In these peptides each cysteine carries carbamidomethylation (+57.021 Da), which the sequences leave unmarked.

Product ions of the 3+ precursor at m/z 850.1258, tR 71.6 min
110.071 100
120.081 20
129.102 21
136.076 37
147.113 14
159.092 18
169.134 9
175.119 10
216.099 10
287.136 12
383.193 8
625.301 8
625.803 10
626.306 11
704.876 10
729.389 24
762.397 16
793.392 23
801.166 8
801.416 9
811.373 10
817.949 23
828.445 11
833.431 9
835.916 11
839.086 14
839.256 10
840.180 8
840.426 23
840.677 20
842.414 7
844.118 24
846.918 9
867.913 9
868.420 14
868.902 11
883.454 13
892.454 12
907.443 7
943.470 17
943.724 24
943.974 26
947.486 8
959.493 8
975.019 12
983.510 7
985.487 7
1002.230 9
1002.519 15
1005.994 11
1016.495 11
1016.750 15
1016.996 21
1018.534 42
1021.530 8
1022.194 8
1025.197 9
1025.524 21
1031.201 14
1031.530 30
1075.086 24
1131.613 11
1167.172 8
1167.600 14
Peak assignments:
147.113	y1 +K
817.949	y14(2+)
975.019	y16(2+) +WQ
1018.534	y17(2+) +S
1075.086	y18(2+) +I
1131.613	y19(2+) +L
216.099	b2 +QS
287.136	b3 +A
129.102	y1-H2O
883.454	y7-NH3
383.193	b4-NH3
844.118	prec-H2O(3+)
136.076	Imm-Y
159.092	Imm-W
Candidate sequences: {"QSALISWQPPRAAIENYVLTYK": "probable"}
Modified residues: none
Intensity explained: 27%
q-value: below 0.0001
Protein match: Tenascin-R (Tnr, Q8BYI9)
Location: 1055-1076
Precursor neutral mass: 2547.356 Da

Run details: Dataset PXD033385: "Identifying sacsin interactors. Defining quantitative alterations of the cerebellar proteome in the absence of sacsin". Species in the dataset: Homo sapiens and Mus musculus. Recorded for this sample: strain: C57BL/6; material: cerebellum; genotype: Sacs knockout; extract: whole tissue lysate (8 M urea); method: Orbitrap Exploris 480. Protein digestion was performed with trypsin. The data were collected using HCD fragmentation.